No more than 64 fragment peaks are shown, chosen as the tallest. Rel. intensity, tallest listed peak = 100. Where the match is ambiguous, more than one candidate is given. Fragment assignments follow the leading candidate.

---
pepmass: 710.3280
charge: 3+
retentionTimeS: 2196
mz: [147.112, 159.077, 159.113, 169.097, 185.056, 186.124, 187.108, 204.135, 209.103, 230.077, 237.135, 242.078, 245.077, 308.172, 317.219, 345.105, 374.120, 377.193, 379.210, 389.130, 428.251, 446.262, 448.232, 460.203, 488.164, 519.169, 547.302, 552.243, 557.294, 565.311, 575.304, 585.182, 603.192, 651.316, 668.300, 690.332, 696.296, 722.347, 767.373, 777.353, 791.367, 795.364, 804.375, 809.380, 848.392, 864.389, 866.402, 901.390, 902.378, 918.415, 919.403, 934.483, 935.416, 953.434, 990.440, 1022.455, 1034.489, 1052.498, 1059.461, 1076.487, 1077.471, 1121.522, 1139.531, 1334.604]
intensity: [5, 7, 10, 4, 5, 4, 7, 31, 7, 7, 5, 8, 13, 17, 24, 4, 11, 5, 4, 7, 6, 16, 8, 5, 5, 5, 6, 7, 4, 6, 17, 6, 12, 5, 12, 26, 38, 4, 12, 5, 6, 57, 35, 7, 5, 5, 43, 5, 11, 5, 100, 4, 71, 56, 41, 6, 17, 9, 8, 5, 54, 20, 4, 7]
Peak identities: 147.112: y1+ +K | 204.135: y2+ +G | 317.219: y3+ +I | 159.113: y3++ | 446.262: y4+ +E | 575.304: y5+ +E | 690.332: y6+ +D | 804.375: y7+ +N | 919.403: y8+ +N[Deamidated] | 460.203: y8++ | 990.440: y9+ +A | 1077.471: y10+ +S | 1334.604: y13+ +ASV | 389.130: b4+ | 696.296: b7+ +VAH | 795.364: b8+ +V | 866.402: b9+ +A | 953.434: b10+ +S | 1052.498: b11+ +V | 1139.531: b12+ +S | 186.124: y2-H2O+ | 187.108: y2-NH3+ | 428.251: y4-H2O+ | 557.294: y5-H2O+ | 901.390: y8-H2O+ | 902.378: y8-NH3+ | 1059.461: y10-H2O+ | 242.078: b3-H2O+ | 777.353: b8-H2O+ | 848.392: b9-H2O+ | 935.416: b10-H2O+ | 1034.489: b11-H2O+ | 1121.522: b12-H2O+ | 668.300: a7+ | 767.373: a8+ | 159.077: int. AS | 209.103: int. AH | 230.077: int. N[Deamidated]N | 237.135: int. HV | 245.077: int. DE | 308.172: int. VAH | 345.105: int. N[Deamidated]ND | 374.120: int. DEE | 379.210: int. AHVA | 488.164: int. NDEE
Ranked matches: {"GSDEVAHVASVSAN[Deamidated]NDEEIGK": 0.95}
Modifications: deamidation on N14
Monoisotopic mass: 2127.9556 Da
Precursor error: +3.1 ppm
Intensity explained: 89%
Cleavages seen: 15 of 20
Stretches of unproven order: G1-E4, V5-H7

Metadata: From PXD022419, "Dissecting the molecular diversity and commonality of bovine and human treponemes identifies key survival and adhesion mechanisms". The sample: organism: Treponema phagedenis; material: cell pellet. The digesting enzyme was trypsin. MS/MS acquired on Q Exactive.